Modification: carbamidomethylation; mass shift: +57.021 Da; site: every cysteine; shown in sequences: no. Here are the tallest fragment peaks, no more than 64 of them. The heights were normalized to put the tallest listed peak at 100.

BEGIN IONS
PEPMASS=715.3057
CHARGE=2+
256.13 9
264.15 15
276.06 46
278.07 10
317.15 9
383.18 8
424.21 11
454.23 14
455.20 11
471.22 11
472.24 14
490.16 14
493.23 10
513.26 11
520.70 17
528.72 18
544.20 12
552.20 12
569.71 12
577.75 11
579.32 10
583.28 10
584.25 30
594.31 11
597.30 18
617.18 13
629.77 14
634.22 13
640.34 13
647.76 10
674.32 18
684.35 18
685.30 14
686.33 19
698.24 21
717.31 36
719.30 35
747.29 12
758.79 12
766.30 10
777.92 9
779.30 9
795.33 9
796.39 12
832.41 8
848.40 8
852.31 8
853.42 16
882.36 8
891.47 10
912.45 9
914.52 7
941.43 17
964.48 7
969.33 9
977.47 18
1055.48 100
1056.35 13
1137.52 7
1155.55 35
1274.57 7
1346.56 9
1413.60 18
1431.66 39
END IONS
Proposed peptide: CDVN[+0.9840]SGLVCYNK, 0.75
Precursor neutral mass: 1428.597 Da
Peak identities: b2 = 276.06 | y3 = 424.21 | b4 = 490.16 | y4 = 584.25 | b6-NH3 = 617.18 | b6 = 634.22 | a7 = 719.30 | b7 = 747.29 | y6 = 796.39 | y7 = 853.42 | y9 = 1055.48 | y10-NH3 = 1137.52

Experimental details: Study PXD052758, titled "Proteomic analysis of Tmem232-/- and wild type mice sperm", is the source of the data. The biological source of the sample is Mus musculus. Sample conditions: material: sperm from caudal epididymis; time: 8 weeks old; multiplexed genotypes: Tmem232 knockout and wild type. Proteolysis: trypsin. The spectra were recorded on timsTOF Pro. Multiply charged fragments may be listed at their singly charged m/z, since the data were charge-deconvoluted.